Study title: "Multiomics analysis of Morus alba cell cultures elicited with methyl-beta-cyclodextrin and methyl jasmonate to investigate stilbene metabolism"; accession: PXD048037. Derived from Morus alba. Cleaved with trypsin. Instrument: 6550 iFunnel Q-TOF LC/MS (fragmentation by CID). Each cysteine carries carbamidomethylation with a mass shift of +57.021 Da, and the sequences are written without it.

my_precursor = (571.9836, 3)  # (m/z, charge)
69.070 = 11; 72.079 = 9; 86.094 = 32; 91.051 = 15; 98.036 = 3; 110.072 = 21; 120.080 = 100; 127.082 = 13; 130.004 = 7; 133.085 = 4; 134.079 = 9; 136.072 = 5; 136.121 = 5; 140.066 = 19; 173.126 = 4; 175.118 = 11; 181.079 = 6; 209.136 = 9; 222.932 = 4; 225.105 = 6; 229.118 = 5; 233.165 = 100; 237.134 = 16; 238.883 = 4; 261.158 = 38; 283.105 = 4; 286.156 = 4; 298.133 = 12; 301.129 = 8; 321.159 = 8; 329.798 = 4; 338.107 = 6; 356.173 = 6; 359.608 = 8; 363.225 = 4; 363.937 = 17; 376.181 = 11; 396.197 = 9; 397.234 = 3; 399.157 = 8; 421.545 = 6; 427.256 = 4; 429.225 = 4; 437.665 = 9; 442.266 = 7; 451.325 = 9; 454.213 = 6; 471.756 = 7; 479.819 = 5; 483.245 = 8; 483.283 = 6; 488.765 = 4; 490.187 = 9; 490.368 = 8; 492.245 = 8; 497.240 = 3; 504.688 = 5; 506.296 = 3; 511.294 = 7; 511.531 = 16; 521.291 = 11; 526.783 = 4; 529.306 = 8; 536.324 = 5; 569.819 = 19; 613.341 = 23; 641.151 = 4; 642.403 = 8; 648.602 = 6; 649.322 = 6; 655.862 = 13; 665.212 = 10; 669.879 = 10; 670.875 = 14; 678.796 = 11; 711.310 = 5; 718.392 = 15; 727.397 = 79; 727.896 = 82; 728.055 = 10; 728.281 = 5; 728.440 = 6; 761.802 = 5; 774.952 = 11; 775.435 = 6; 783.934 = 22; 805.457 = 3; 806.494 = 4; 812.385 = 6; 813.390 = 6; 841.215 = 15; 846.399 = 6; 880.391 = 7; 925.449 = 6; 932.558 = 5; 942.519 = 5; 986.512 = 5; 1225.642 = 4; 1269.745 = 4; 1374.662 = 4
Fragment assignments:
m/z 72.079: Imm-V
m/z 86.094: Imm-L/I
m/z 110.072: Imm-H
m/z 120.080: Imm-F
m/z 175.118: y1
m/z 229.118: int(LD)
m/z 233.165: a2
m/z 237.134: int(VH)
m/z 261.158: b2
m/z 301.129: int(HY)
m/z 376.181: b3
m/z 471.756: y8++
m/z 511.294: y5-H2O
m/z 521.291: y9++
m/z 529.306: y5
m/z 569.819: y10++
m/z 613.341: y11++
m/z 642.403: y6
m/z 669.879: y12++
m/z 718.392: y13-H2O++
m/z 727.397: y13++
m/z 727.896: y13++ 13C
m/z 775.435: y14-NH3++
m/z 783.934: y14++
m/z 805.457: y7
m/z 942.519: y8
First choice: FLDLSPVHYLSGPIR
Confidence in the match: very high, 99%
Next best: -
Calculated mass: 1712.9250 Da
Mass error: +2.3 ppm
Matched intensity: 56%
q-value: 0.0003
Observed mass: 1712.929 Da